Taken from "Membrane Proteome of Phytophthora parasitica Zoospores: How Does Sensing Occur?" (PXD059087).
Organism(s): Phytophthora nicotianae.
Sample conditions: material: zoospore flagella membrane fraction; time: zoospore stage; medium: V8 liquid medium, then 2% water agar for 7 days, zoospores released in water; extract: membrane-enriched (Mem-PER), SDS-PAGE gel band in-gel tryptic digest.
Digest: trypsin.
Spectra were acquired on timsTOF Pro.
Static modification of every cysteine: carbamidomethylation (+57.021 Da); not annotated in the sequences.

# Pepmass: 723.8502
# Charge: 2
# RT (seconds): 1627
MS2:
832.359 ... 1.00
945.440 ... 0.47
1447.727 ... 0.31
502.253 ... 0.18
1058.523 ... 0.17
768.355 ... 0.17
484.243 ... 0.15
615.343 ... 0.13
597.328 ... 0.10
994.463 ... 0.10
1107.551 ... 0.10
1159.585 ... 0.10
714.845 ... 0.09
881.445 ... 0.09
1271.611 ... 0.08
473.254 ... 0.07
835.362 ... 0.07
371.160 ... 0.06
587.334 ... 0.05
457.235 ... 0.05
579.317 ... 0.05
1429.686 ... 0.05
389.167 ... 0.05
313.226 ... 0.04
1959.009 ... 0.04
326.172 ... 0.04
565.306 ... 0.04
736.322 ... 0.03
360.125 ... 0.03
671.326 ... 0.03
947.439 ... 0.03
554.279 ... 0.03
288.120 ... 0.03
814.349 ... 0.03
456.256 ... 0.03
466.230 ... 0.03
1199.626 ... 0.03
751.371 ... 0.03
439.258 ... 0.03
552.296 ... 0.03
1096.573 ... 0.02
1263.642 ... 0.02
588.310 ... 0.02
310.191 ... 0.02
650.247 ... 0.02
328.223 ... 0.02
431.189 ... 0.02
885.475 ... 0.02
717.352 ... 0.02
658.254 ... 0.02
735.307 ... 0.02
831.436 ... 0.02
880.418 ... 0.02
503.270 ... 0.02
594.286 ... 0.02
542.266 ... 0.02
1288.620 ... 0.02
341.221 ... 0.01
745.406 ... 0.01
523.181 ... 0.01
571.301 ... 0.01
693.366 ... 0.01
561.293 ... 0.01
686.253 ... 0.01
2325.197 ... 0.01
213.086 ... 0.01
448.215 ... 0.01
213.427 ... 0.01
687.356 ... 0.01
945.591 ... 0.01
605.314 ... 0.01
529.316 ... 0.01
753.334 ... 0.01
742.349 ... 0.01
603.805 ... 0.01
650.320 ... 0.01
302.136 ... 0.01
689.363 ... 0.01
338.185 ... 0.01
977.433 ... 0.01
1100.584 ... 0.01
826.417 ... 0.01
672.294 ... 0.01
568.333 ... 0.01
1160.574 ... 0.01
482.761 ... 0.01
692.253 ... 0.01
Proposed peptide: SAETLLPM[Oxidation]DYYK
Conf.: firm, 99%
Competing matches: none in contention
Modified residues: oxidation on M8 | Theoretical neutral mass: 1445.6748 Da | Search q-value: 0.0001 | Observed mass: 1445.686 Da | Stretches of unproven order: S1-A2, M8-K12
Peaks accounted for: b3 = 288.120, internal AET = 302.136, internal TLL = 328.223, internal PM[Oxidation]D = 360.125, b4-18 = 371.160, b4 = 389.167, b5-18 = 484.243, b5 = 502.253, b6-18 = 597.328, b6 = 615.343, y11-18(2+) = 671.326, internal PM[Oxidation]DYY = 686.253, p-18(2+) = 714.845, y5 = 735.307, y6-64 = 768.355, y6-18 = 814.349, y6 = 832.359, y7-64 = 881.445, y7 = 945.440, y8 = 1058.523, y9 = 1159.585, y10-17 = 1271.611, y10 = 1288.620